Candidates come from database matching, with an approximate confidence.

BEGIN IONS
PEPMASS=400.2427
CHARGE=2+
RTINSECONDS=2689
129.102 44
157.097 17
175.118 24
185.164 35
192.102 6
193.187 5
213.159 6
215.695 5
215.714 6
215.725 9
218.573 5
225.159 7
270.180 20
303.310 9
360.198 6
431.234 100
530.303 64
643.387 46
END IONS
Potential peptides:
#1 GVLVAQGR	99%
Modified residues: none
Molecular formula: C34H62N12O10
Bond coverage: 5 of 7
Source protein: C3 and PZP-like alpha-2-macroglobulin domain-containing protein 8 (CPAMD8, A0A2B4SGM1)
Protein's organism: Stylophora pistillata
Fragment assignments: 175.118 (y1 +R) | 360.198 (y3 +QG) | 431.234 (y4 +A) | 530.303 (y5 +V) | 643.387 (y6 +L) | 157.097 (b2 +GV) | 270.180 (b3 +L) | 129.102 (a2) | 185.164 (int. VL-CO) | 213.159 (int. VL)

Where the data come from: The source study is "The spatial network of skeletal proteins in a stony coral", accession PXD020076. The sample analysed here came from Stylophora pistillata. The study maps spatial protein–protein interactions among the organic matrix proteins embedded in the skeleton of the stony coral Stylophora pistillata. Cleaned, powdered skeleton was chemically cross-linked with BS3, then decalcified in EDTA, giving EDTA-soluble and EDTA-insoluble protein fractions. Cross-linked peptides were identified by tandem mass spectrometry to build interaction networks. Proteins were subjected to digestion with trypsin. Instrument | Q Exactive HF.